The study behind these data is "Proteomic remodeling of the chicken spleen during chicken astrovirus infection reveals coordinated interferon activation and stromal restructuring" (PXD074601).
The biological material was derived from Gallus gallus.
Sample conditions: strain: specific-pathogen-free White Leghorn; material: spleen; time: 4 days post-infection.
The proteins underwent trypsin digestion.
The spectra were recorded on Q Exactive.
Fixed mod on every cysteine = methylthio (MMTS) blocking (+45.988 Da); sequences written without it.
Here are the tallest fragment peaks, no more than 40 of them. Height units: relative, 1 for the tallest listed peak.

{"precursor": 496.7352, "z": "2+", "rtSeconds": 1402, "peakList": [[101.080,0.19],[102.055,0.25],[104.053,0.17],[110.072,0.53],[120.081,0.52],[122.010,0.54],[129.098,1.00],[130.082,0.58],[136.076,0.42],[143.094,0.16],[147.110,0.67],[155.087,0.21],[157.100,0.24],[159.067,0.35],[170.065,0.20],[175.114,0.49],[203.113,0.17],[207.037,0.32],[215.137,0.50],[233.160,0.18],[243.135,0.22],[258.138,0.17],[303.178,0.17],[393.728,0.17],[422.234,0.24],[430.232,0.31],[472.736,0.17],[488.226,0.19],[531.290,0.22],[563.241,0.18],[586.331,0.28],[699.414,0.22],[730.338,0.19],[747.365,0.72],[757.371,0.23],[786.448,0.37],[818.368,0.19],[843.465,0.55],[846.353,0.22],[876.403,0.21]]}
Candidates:
1) CGSIRPGEK	99%
Error: -2.1 ppm
Explained intensity: 29%
Bond coverage: 6 of 8
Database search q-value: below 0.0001
Protein match: Golgi apparatus protein 1 (GLG1, Q02391)
Location: 213-221
Order not fixed by the main ion series: P6-E8
Ion assignments:
430.232 y(4)
586.331 y(5)
699.414 y(6)
786.448 y(7)
393.728 y(7) 2+
843.465 y(8)
422.234 y(8) 2+
563.241 b(5)
846.353 b(8)
122.010 a(1)
818.368 a(8)
488.226 p-NH3 2+
102.055 imm E